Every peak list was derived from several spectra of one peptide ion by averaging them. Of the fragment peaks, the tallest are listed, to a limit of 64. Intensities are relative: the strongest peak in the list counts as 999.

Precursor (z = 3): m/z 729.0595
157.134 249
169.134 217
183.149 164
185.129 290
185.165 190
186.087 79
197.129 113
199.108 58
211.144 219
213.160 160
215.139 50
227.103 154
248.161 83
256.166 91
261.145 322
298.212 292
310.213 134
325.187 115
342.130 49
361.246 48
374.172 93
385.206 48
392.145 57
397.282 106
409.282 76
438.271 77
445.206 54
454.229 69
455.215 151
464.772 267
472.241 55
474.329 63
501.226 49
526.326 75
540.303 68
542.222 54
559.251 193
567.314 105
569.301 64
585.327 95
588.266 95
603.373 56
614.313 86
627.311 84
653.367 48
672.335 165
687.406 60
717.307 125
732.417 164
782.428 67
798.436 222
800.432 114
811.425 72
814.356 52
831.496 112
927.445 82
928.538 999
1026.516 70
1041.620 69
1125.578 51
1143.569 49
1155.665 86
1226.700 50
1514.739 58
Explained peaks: y2 at 248.161, y3 at 361.246, y4 at 474.329, y5 at 603.373, y6 at 732.417, y8 at 928.538, y8(2+) at 464.772, y9 at 1041.620, b3 at 256.166, b4 at 385.206, b5 at 472.241, b6 at 585.327, b8 at 811.425, b5-H2O at 454.229, b6-H2O at 567.314, internal-LPV at 310.213, internal-PEF at 374.172, internal-PEFA at 445.206, internal-PVEE at 455.215
Possible peptides:
#1 AALESLPEFAN(+0.98)LPVEELITK (firm)
Modified residues: deamidation on N11
Elemental formula: C100H161N21O33
Theoretical neutral mass: 2184.1566 Da
Bond coverage: 12 of 19
Source protein: Superoxide dismutase [Mn] (sodA, P00448)
Protein positions: 41-60
Organism: Escherichia coli

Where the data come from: The biological material was derived from Escherichia coli. Fragmentation = HCD.